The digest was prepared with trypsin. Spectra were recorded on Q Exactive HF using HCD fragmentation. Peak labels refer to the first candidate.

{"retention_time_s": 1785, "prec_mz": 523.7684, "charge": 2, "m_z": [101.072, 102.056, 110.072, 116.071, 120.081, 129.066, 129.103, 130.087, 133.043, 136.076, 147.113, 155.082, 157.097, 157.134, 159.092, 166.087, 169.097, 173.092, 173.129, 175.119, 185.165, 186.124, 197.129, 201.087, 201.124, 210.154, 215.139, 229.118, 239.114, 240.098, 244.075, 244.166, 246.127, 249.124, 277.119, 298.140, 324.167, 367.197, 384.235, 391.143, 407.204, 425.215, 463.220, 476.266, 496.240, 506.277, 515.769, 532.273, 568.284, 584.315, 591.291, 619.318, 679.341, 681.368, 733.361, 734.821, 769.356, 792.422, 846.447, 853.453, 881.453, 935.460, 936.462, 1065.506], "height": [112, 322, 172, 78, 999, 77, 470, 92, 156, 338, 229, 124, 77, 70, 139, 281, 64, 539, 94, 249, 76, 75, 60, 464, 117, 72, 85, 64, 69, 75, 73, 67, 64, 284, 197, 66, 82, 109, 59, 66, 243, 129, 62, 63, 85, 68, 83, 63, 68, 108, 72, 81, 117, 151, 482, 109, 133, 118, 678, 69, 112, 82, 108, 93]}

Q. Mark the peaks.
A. 166.09 is y1 +F; 463.22 is y4 +PAE; 619.32 is y5 +R; 733.36 is y6 +N; 846.45 is y7 +I; 201.09 is b2 +AE; 584.32 is b5 +INR; 681.37 is b6 +P; 881.45 is b8 +AE; 277.12 is y2-H2O; 173.09 is a2; 853.45 is a8; 169.10 is internal-PA; 298.14 is internal-PAE; 384.24 is internal-INR; 102.06 is immonium E; 120.08 is immonium F

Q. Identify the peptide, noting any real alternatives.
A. AEINRPAEF (0.99)

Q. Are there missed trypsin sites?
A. No site was missed.

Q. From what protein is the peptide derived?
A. Filamin-A-like (LOC116305872, A0A6P8IWE9, Actinia tenebrosa), residues 1146 to 1154.

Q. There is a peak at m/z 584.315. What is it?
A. The ion observed at m/z 584.315 is b5. It represents the first 5 residues (AEINR), charge 1+.